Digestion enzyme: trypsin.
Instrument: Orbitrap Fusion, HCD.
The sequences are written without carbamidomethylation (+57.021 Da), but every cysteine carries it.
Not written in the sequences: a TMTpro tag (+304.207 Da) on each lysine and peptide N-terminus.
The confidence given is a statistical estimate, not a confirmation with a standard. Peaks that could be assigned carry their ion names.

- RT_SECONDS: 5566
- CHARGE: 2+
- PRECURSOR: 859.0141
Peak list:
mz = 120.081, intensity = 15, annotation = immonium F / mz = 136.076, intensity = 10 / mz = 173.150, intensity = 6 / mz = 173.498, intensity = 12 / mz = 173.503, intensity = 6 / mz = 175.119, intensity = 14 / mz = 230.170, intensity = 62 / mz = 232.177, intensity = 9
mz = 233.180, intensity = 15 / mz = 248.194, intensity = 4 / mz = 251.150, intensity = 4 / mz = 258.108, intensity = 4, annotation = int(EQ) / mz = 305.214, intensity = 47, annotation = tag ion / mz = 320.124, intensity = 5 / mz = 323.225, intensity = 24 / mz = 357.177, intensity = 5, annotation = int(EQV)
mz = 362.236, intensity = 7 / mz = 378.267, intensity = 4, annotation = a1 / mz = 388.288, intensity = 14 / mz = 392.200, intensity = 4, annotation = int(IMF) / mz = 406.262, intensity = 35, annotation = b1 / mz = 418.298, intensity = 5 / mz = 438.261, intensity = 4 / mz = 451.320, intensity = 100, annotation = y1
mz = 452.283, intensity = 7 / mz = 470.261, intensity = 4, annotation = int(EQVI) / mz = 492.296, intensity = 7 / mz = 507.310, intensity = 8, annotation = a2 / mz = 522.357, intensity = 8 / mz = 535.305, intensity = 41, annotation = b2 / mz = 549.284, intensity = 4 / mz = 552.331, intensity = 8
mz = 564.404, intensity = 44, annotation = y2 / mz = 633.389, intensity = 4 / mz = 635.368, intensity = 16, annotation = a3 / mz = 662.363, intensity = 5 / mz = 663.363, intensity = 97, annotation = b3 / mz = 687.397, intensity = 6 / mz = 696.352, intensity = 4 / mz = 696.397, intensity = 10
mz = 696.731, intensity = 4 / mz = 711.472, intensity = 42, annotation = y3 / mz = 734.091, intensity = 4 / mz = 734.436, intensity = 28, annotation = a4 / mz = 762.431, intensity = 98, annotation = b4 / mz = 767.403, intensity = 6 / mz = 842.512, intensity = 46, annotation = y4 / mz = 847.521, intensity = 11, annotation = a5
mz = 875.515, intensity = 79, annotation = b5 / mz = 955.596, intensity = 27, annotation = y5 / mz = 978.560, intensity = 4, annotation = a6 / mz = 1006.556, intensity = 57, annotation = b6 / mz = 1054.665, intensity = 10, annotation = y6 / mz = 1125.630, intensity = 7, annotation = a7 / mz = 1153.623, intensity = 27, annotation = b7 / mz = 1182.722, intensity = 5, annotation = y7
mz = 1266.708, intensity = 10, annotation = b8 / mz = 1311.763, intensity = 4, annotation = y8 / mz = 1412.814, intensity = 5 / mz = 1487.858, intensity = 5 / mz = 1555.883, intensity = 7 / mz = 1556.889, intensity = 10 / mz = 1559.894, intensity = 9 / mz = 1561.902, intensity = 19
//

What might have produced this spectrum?
TEQVIMFLK, probability 0.99

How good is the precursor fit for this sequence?
Computed m/z 859.0143, giving -0.3 ppm error.

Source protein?
Protein phosphatase 6, regulatory subunit 2 (Ppp6r2, A0A0G2JV49), residues 136 to 144.